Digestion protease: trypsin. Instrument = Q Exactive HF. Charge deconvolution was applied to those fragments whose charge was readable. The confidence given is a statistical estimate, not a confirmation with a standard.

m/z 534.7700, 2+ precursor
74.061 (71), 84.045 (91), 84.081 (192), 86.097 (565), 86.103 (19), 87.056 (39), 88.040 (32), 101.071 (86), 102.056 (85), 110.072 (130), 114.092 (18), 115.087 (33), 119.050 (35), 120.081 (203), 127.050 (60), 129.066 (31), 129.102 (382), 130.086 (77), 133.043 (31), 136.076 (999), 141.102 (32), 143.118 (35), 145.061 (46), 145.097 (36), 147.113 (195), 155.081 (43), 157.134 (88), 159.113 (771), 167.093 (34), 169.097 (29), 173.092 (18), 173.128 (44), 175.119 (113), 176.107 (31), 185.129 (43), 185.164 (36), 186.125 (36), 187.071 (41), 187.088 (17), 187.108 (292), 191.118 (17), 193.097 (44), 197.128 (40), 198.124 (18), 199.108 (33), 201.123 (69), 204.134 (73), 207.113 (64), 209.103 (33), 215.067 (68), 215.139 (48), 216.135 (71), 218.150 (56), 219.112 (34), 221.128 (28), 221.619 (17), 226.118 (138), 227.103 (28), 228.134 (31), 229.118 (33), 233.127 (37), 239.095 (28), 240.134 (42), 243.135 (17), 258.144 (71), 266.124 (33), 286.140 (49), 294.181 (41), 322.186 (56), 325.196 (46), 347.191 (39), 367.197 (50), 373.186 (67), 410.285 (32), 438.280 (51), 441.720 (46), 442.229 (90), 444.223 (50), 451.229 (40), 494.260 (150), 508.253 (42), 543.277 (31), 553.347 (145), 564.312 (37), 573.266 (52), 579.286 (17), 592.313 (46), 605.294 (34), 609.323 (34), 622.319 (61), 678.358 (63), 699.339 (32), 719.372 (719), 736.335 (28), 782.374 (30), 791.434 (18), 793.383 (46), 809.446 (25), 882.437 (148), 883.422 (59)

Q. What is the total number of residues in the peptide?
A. 9 amino acid residues.

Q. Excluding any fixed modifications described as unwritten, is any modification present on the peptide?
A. No modifications to list.

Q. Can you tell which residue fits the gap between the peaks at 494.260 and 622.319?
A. The residue matching the gap of 128.059 is glutamine (Q), residue mass 128.059.

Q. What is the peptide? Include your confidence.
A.
1) SVYPQFAEK, probability 99%

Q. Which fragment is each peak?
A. 84.045 immonium E-H2O, 84.081 immonium K-NH3, 101.071 immonium Q, 102.056 immonium E, 120.081 immonium F, 129.102 y1-H2O, 130.086 y1-NH3, 136.076 immonium Y, 147.113 y1, 159.113 a2, 169.097 b2-H2O, 187.108 b2, 191.118 internal FA-CO, 198.124 internal PQ-CO, 219.112 internal FA, 226.118 internal PQ, 258.144 y2-H2O, 347.191 y3, 373.186 internal PQF, 441.720 y7++, 444.223 internal PQFA, 494.260 y4, 573.266 internal PQFAE, 605.294 y5-NH3, 622.319 y5, 719.372 y6, 793.383 b7, 882.437 y7

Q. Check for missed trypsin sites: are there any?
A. Zero.

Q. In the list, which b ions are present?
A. b2 and b7.

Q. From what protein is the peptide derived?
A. Ubiquitin carboxyl-terminal hydrolase (BJF96_g10144, A0AA44W7X4), residues 193 to 201 (shared; other genes: 1).

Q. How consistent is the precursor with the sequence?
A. The error is -3.1 ppm relative to the theoretical m/z of 534.7717.